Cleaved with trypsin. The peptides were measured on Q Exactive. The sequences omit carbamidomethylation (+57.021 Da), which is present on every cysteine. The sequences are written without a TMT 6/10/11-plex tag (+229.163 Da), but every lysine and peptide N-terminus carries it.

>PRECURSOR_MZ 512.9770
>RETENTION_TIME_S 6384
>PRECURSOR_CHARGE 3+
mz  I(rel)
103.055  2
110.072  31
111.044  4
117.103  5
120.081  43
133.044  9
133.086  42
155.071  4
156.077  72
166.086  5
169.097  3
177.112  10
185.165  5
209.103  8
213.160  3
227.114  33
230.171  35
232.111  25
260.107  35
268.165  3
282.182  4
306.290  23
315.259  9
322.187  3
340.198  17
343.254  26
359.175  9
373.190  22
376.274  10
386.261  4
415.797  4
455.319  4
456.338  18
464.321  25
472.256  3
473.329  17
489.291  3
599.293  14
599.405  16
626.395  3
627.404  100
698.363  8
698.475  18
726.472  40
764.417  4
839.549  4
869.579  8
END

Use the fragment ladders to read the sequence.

Precursor m/z 512.9770, charge 3+, neutral mass 1535.909 Da.

y series, reading in from the C-terminus, initial value water plus a proton (19.018):
y1 156.077: +137.059 = H
y2 227.114: +71.037 = A
y3 340.198: +113.084 = L/I
y5 599.293: +259.095 = a gap (could be C(+57.02) + V, or M + Q, in either order)
y6 698.363: +99.070 = V
Between the last y ion and the whole peptide (MH+): 838.55 = an unassigned stretch

b series read N-terminus first; origin at a proton (1.007):
b1 343.254: +342.247 = L/I with the terminal +229.16
b2 456.338: +113.084 = L/I
b4 627.404: +171.066 = a gap (could be G + N, in either order)
b5 726.472: +99.068 = V
b6 839.549: +113.077 = L/I

Putting the steps together: LL[171.066]VLV[259.095]LAH. This is not a full sequence. L stands for leucine or isoleucine, which have the same mass.

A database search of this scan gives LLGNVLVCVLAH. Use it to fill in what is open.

Gap 171.066 -> GN (171.064)
Gap 259.095 -> C(+57.02)V (259.099)
Its calculated mass is 1535.906 Da, and the precursor gives 1535.909.

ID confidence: confident, 99%
Fragment annotation: imm(H) at 110.072, imm(C(cam)) at 133.044, y1 at 156.077, int VL-28 at 185.165, y2-18 at 209.103, int VL at 213.160, y2 at 227.114, tag ion at 230.171, int VC-28 at 232.111, int VC at 260.107, a1 at 315.259, y3-18 at 322.187, y3 at 340.198, b1 at 343.254, int VCV at 359.175, int LVC at 373.190, b2 at 456.338, int VLVC at 472.256, y5 at 599.293, a4 at 599.405, b4 at 627.404, y6 at 698.363, a5 at 698.475, b5 at 726.472, b6 at 839.549